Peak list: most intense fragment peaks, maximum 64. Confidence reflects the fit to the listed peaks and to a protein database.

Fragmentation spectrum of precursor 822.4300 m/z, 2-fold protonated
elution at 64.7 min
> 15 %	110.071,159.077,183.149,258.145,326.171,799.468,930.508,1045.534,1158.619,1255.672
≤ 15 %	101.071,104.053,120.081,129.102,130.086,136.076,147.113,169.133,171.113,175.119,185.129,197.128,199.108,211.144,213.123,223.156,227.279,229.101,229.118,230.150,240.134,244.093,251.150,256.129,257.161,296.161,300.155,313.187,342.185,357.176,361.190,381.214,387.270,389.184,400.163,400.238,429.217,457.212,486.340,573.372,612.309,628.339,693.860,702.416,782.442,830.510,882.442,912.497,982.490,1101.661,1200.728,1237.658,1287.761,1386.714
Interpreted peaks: [(175.119, "y1 +R"), (387.270, "y3 +LV"), (486.340, "y4 +V"), (573.372, "y5 +S"), (702.416, "y6 +E"), (799.468, "y7 +P"), (400.238, "y7++"), (930.508, "y8 +M"), (1045.534, "y9 +D"), (1158.619, "y10 +L"), (1255.672, "y11 +P"), (628.339, "y11++"), (1386.714, "y12 +M"), (693.860, "y12++"), (159.077, "b2 +TG"), (258.145, "b3 +V"), (389.184, "b4 +M"), (257.161, "y2-NH3"), (782.442, "y7-NH3"), (912.497, "y8-H2O"), (1237.658, "y11-H2O"), (240.134, "b3-H2O"), (230.150, "a3"), (361.190, "a4"), (183.149, "int. PL-CO"), (211.144, "int. PL"), (229.101, "int. MP"), (229.118, "int. LD"), (326.171, "int. PLD"), (342.185, "int. MPL"), (457.212, "int. MPLD"), (104.053, "immonium M")]
ID: TGVMPLDMPESVLVR (confidence 99%)
Chemical formula: C71H122N18O22S2
Calculated mass: 1642.8422 Da
Neutral mass: 1642.845 Da
Stretches of unproven order: T1-G2, L13-V14

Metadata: Digestion of the proteins employed trypsin. Precursors were fragmented using HCD.